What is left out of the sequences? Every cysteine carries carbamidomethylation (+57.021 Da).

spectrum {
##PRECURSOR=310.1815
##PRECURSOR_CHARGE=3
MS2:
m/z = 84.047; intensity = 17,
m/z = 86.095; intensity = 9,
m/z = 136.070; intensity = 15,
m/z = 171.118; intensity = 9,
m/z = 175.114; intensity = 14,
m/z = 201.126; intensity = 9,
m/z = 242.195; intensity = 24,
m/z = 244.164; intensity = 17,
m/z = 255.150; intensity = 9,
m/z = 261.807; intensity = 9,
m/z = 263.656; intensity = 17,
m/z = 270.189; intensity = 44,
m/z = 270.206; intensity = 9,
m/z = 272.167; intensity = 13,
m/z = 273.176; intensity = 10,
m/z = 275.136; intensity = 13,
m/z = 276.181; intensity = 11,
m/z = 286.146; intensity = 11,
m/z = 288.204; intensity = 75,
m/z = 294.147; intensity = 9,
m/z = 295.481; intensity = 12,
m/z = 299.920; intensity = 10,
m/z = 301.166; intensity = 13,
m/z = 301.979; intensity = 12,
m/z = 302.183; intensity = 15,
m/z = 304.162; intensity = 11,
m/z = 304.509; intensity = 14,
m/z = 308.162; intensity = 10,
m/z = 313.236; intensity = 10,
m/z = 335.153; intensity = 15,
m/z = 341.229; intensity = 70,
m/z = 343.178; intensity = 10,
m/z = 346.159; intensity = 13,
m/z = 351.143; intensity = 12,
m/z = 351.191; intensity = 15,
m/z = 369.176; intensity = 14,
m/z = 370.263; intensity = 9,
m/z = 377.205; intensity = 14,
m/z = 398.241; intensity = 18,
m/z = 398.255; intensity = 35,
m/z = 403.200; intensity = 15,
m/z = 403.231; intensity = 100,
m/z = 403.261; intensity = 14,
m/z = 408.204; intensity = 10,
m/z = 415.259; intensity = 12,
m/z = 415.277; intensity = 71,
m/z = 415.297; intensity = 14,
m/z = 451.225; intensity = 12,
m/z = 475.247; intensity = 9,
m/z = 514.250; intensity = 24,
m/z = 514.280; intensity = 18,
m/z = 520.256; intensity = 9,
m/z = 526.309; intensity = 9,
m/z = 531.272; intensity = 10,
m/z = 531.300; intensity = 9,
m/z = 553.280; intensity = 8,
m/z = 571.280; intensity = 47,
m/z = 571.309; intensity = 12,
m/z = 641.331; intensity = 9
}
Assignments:
y2+ 288.20
y3+ 403.23
b2+ 270.19
b3+ 341.23
b3++ 171.12
b4+ 398.26
b5+ 526.31
b5++ 263.66
b6+ 641.33
y5-NH3+ 571.28
y5-NH3++ 286.15
a2+ 242.20
a3+ 313.24
precursor-NH3+++ 304.51
immonium L/I 86.10
Peptide call: RIAGQDLR
Conf.: 85%
PTMs: none
Monoisotopic mass: 927.5250 Da
Precursor error: -2.5 ppm
Backbone bonds with an ion: 5 of 7
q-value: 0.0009
Protein match: Leucine-rich repeat-containing protein 40 (LRRC40, Q9H9A6)
Location: 6-13
Order not shown by the fragments: R1-I2, L7-R8

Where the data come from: The sample was sourced from Homo sapiens. Recorded for this sample: material: induced pluripotent stem cells; strain: 32R1-P32. Proteins were subjected to digestion with trypsin. Instrument for these spectra: TripleTOF 5600.